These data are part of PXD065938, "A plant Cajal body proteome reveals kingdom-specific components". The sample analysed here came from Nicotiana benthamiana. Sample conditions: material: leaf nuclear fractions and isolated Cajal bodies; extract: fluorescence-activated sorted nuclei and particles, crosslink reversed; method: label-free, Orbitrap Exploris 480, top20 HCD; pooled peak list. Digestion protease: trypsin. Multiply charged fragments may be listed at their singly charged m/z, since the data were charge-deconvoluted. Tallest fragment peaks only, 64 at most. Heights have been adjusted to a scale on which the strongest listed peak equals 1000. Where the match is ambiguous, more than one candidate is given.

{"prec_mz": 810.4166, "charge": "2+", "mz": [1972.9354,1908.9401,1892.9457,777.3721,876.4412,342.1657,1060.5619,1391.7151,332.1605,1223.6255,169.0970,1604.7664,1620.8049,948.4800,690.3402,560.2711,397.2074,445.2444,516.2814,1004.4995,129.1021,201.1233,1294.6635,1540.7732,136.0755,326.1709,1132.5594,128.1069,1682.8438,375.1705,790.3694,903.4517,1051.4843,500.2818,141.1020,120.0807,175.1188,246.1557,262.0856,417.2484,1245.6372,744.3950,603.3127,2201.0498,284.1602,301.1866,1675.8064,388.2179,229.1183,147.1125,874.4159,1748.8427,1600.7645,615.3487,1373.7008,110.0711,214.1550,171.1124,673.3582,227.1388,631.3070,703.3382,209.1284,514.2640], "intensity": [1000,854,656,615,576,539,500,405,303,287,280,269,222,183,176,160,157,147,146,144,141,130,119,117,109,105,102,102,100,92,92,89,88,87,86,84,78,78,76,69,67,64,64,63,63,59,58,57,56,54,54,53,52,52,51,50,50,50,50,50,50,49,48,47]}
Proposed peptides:
1. DLPAYLAVSSNTSGPK, probability 99%
PTMs: none; Calculated monoisotopic mass: 1618.8203 Da; Precursor error: -1.0 ppm; Share of listed intensity explained: 43%; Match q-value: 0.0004; Order not fixed by the main ion series: D1-L2, N11-T12, G14-P15
Fragment assignments: 129.1021 is y1-18, 136.0755 is imm(Y), 147.1125 is y1, 201.1233 is a2, 227.1388 is y2-17, 229.1183 is b2, 284.1602 is y3-17, 301.1866 is y3, 326.1709 is b3, 332.1605 is internal PAY, 388.2179 is y4, 397.2074 is b4, 445.2444 is internal LPAY, 516.2814 is internal PAYLA, 560.2711 is b5, 603.3127 is y6, 615.3487 is internal PAYLAV, 673.3582 is b6, 690.3402 is y7, 744.3950 is b7, 777.3721 is y8, 876.4412 is y9, 1060.5619 is y11, 1223.6255 is y12, 1294.6635 is y13, 1373.7008 is y14-18, 1391.7151 is y14